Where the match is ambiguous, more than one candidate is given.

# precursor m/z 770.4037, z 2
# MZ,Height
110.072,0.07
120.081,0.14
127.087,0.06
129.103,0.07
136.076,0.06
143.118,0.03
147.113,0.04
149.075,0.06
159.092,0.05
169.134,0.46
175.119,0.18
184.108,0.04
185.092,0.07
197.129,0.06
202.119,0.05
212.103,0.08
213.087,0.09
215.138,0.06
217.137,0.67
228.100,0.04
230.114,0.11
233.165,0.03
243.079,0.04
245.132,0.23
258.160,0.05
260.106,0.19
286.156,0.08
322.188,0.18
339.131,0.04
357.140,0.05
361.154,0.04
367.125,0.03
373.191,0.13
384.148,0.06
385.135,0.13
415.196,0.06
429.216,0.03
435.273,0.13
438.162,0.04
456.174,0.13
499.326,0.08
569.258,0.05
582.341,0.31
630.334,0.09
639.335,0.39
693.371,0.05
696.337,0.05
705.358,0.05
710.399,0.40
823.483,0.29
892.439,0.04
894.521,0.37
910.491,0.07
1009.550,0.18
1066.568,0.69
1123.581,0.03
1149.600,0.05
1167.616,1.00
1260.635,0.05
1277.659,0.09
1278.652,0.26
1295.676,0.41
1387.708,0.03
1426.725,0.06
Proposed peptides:
- IMQTGDALQFLFR - 99%
Formula: C70H110N18O19S | Calculated mass: 1538.7915 Da | Mass error: +0.9 ppm | Bonds covered: 12 of 12 | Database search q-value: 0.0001
Fragment assignments: 120.08 -> imm F, 175.12 -> y1, 202.12 -> internal-QT-CO, 212.10 -> internal-QT-H2O, 217.14 -> a2, 230.11 -> internal-QT, 245.13 -> b2, 260.11 -> internal-MQ, 322.19 -> y2, 361.15 -> internal-MQT, 373.19 -> b3, 435.27 -> y3, 582.34 -> y4, 639.34 -> y11-H2O++, 693.37 -> y5-NH3, 710.40 -> y5, 823.48 -> y6, 894.52 -> y7, 1009.55 -> y8, 1066.57 -> y9, 1149.60 -> y10-H2O, 1167.62 -> y10, 1277.66 -> y11-H2O, 1278.65 -> y11-NH3, 1295.68 -> y11, 1426.73 -> y12

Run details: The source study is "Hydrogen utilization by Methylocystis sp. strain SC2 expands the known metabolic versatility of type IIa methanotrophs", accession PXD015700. The specimen is from Methylocystis hydrogenophila. Recorded for this sample: strain: SC2; material: cells. Proteolytic enzyme: trypsin. The measurements were made on Q Exactive.